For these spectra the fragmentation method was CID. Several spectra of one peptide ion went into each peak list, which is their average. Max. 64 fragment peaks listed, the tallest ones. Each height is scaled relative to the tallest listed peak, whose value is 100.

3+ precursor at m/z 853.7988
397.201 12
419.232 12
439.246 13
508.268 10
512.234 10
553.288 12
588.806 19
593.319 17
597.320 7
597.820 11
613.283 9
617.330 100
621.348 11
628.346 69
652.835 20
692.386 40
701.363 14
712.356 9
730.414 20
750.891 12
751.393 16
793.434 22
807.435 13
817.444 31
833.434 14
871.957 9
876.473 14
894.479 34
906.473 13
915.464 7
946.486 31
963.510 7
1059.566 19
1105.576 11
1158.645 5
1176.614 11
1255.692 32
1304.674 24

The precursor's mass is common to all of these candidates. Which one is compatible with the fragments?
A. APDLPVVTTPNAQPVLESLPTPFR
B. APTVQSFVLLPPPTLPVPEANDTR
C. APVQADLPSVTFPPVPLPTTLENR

Answer: A

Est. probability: 95%
Marked peaks: b4 397.201, y3 419.232, internal PVLE 439.246, b6 593.319, y5 617.330, internal PDLPVV 621.348, y11²⁺ 628.346, b7 692.386, y6 730.414, b8 793.434, y7 817.444, y15²⁺ 833.434, b9-H2O 876.473, b9 894.479, y8 946.486, y9 1059.566, b11 1105.576, y10 1158.645, b12 1176.614, y11 1255.692, b13 1304.674